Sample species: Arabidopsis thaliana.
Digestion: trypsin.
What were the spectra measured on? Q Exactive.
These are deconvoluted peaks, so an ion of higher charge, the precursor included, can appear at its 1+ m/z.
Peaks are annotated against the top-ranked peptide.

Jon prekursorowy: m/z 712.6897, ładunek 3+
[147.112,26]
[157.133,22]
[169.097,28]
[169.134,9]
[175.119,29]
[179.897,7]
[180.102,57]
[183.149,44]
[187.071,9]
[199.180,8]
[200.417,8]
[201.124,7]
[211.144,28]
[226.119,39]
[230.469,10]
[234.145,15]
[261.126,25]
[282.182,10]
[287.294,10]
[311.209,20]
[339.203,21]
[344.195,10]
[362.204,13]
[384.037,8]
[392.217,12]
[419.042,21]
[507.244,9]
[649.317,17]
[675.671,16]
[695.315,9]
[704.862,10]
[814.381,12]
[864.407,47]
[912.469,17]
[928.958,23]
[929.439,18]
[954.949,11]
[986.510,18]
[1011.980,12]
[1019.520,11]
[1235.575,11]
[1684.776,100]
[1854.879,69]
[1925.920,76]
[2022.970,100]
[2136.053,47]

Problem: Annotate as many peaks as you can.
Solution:
147.112 y1
169.097 internal-PA
183.149 a2
187.071 internal-AD
211.144 b2
226.119 internal-PAG
234.145 y2
282.182 b3
311.209 a4
339.203 b4
344.195 y3-H2O
362.204 y3
649.317 y6
814.381 y15 2+
864.407 y8
954.949 y19-NH3 2+
1011.980 y20 2+
1235.575 y11
1684.776 y16
1854.879 y18
1925.920 y19
2022.970 y20
2136.053 precursor

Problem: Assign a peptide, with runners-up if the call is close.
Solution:
- LPAGLGGTFSNEKTNTADQSK | 0.99

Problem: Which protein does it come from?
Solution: Stromal processing peptidase, chloroplastic (SPP, Q9FIH8), residues 431 to 451 (shared; other genes: 3).

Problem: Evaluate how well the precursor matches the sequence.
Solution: From the calculated m/z, 712.6904, an error of -1.0 ppm follows.

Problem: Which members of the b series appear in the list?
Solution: b2, b3 and b4.

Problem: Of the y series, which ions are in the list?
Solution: y1, y2, y3, y6, y8, y11, y15, y16, y18, y19 and y20.